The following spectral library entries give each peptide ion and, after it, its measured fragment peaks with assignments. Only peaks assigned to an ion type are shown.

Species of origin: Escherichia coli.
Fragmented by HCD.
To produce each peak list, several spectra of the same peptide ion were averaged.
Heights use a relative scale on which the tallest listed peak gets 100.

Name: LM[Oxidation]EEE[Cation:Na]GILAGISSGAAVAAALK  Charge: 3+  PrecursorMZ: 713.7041
102.055	21	imm E
129.102	66	y1-H2O
130.087	51	y1-NH3
147.113	100	y1
197.129	55	b2-CH4SO
214.119	23	int. AAA
260.197	67	y2
261.127	56	b2
331.234	45	y3
402.272	45	y4
473.309	60	y5
572.377	32	y6
643.415	34	y7
727.255	20	b6
771.472	34	y9
840.339	33	b7
858.507	28	y10
945.539	45	y11
1017.486	45	b10-CH4SO
1081.478	48	b10
Assignment confidence: near certain, 99%